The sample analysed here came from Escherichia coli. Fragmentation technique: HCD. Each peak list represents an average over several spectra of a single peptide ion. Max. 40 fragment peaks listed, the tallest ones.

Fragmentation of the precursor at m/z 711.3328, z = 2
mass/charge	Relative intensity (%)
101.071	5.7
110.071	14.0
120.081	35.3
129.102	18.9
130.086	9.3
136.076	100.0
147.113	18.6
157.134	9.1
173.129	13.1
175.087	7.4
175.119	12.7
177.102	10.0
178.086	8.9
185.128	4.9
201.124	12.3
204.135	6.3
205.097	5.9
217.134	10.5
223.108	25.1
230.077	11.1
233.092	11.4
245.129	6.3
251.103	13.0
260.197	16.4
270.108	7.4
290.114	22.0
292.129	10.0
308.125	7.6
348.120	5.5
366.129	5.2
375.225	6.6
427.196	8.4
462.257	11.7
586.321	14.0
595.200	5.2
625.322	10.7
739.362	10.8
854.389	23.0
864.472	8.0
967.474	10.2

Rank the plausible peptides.
YSGFLN[Deamidated]NYSDLK (90%); else YSGFLNN[Deamidated]YSDLK (10%)
Localization is not certain.

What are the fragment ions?
y1 at 147.113; y2 at 260.197; y3 at 375.225; y4 at 462.257; y5 at 625.322; y6 at 739.362; y7 at 854.389; y8 at 967.474; b2 at 251.103; b3 at 308.125; y1-H2O at 129.102; y1-NH3 at 130.086; b2-H2O at 233.092; b3-H2O at 290.114; a2 at 223.108; int GF-CO at 177.102; int GF at 205.097; int N[Deamidated]N at 230.077; int SGF at 292.129; int YSD-H2O at 348.120; int YSD at 366.129; immonium F at 120.081; immonium Y at 136.076